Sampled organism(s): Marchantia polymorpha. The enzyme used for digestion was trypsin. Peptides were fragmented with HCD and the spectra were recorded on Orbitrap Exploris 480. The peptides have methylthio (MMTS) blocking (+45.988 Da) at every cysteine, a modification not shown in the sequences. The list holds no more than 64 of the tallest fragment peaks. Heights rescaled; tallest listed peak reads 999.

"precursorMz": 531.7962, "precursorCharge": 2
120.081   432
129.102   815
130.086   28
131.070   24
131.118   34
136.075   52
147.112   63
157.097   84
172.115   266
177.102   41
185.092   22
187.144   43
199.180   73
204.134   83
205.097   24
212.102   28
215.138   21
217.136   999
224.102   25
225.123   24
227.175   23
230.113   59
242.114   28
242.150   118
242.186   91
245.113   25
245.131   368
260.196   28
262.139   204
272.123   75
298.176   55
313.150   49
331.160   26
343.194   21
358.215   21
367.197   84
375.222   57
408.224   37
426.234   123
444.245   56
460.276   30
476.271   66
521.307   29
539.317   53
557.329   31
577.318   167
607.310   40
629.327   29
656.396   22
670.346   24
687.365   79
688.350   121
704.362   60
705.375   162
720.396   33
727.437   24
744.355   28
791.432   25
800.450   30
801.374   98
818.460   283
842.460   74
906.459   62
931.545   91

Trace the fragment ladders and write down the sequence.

The precursor has m/z 531.7962 and charge 2+, which gives a neutral mass of 1061.578 Da.

Take water plus a proton (19.018) as the start and read the y series from the C-terminus:
y2 262.139: +243.121 = possibly D + K, or R + S (order not shown)
y3 375.222: +113.083 = L/I
y4 476.271: +101.049 = T
y5 577.318: +101.047 = T
y6 705.375: +128.057 = Q
y7 818.460: +113.085 = L/I
y8 931.545: +113.085 = L/I
From the final y ion to the whole peptide (MH+): 131.04 = M

We read the b series from the N-terminus, starting from a proton (1.007):
b2 245.131: +244.124 = possibly F + P, or L/I + M (order not shown)
b3 358.215: +113.084 = L/I

Reading, N- to C-terminus: MLLQTTL(243.121 Da) (unresolved stretches are given as masses). Any L could be I.

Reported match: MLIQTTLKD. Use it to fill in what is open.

Gap 243.121 -> KD (243.122)
Whole peptide: calculated 1061.579 Da, measured 1061.578.

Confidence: 99%
Fragment matches: y2 = 262.139, y3 = 375.222, y4 = 476.271, y5 = 577.318, y6 = 705.375, y7 = 818.460, y8 = 931.545, b2 = 245.131, b3 = 358.215, y2-NH3 = 245.113, y6-H2O = 687.365, y6-NH3 = 688.350, y7-H2O = 800.450, a2 = 217.136, internal-TL-CO = 187.144, internal-LI-CO = 199.180, internal-QT-H2O = 212.102, internal-TL = 215.138, internal-LI = 227.175, internal-QT = 230.113, internal-IQ = 242.150, internal-LK = 242.186, internal-QTT-H2O = 313.150, internal-QTT = 331.160, internal-IQT = 343.194, internal-IQTT = 444.245
Probably mixed in: GGFGDVYYGK (2+, m/z 531.75): y1 = 147.112, y2 = 204.134, y3 = 367.197, y5 = 629.327, y6 = 744.355, y7 = 801.374